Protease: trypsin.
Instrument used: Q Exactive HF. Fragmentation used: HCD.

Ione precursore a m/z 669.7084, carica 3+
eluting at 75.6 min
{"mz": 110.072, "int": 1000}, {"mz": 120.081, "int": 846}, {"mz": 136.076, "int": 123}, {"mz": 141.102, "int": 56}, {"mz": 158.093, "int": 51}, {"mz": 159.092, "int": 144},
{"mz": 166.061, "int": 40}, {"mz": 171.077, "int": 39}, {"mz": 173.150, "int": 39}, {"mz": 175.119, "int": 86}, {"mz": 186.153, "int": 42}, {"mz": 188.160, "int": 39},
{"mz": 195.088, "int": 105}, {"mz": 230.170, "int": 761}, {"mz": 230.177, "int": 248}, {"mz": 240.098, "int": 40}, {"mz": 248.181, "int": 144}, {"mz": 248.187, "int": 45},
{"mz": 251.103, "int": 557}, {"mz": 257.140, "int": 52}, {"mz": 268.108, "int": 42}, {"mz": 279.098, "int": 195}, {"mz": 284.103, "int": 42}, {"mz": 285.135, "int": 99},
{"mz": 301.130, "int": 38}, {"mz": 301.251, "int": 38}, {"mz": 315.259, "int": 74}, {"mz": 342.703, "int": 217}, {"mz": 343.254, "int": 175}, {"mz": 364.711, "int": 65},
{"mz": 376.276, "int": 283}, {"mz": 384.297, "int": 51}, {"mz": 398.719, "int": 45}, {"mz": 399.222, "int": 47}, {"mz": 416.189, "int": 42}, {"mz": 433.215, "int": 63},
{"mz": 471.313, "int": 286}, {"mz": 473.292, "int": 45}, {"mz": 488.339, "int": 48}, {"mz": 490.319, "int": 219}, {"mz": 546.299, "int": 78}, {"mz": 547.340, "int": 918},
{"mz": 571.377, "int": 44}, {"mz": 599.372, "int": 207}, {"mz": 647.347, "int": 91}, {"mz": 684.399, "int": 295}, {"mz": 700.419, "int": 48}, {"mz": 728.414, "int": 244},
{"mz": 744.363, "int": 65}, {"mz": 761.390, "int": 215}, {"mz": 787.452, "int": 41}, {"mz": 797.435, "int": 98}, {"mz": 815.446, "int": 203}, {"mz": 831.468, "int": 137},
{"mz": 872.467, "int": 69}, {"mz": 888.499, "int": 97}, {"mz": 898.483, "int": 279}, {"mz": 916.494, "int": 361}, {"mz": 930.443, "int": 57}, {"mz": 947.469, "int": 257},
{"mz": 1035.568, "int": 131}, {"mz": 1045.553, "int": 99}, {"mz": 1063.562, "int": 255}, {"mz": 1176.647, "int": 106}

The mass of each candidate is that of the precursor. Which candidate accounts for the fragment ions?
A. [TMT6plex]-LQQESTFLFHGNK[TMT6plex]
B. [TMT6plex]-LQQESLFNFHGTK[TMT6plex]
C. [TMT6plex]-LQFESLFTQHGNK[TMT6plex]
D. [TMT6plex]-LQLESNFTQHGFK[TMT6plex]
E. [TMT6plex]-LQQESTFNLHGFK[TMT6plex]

A. Matched b and y ion counts: 14 for A, 6 for B, 7 for C, 3 for D and 8 for E.

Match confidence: secure, 99%
Assigned peaks:
110.072: imm(H)
120.081: imm(F)
195.088: internal-HG
230.170: tag ion
257.140: internal-FH-CO
285.135: internal-FH
315.259: a1
342.703: y4++
343.254: b1
376.276: y1
471.313: b2
473.292: y2-NH3
490.319: y2
547.340: y3
571.377: a3
599.372: b3
684.399: y4
700.419: a4
728.414: b4
787.452: a5
797.435: b5-H2O
815.446: b5
831.468: y5
888.499: a6
898.483: b6-H2O
916.494: b6
1035.568: a7
1045.553: b7-H2O
1063.562: b7
1176.647: b8